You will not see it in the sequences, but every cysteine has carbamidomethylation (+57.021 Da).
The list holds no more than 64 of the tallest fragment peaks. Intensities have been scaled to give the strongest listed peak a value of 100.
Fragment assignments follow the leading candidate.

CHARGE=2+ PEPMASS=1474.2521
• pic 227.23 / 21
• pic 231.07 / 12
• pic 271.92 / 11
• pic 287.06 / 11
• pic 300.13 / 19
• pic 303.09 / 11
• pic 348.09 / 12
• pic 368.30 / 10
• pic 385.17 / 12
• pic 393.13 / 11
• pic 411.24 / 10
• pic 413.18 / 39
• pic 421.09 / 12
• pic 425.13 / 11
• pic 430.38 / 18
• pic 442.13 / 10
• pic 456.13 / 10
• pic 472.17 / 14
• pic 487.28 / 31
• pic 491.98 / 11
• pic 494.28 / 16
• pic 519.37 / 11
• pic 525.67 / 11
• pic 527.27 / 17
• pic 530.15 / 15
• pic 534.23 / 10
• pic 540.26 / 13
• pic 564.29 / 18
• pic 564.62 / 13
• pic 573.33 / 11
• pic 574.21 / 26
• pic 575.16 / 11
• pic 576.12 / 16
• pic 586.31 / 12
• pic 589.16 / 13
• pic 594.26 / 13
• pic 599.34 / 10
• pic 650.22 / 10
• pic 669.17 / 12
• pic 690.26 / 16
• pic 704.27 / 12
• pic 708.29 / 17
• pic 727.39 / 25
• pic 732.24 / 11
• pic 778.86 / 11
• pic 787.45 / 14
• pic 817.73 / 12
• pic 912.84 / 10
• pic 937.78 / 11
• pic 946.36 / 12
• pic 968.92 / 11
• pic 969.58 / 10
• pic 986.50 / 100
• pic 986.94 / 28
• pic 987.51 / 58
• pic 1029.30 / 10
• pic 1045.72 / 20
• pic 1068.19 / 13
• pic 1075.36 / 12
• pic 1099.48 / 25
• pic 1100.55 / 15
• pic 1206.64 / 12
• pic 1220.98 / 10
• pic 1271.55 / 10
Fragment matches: 430.38: y4; 487.28: y5; 574.21: y6; 986.50: y10; 1099.48: y11; 227.23: b2; 946.36: b8; 1045.72: b9; 413.18: y4-NH3; 969.58: y10-NH3; 575.16: y6 M+1; 1100.55: y11 M+1
Shortlist:
1. LLLDAYQEVDNYFTYIPTDVSGGILK, 90%
Calculated mass: 2946.4903 Da; Error: -0.2 ppm; Share of listed intensity explained: 32%; Protein match: Histidine-specific methyltransferase SAM-dependent domain-containing protein (Tery_0089, Q11A79); Observed mass: 2946.490 Da; Residues whose order the peaks leave open: L3-E8, D10-Y15, P17-V20, G23-K26

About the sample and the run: Organism of origin: Trichodesmium erythraeum IMS101. Sample conditions: strain: IMS101. The peptides come from proteins digested with trypsin. MS used: Orbitrap Fusion. Fragment tolerance: 0.5 m/z.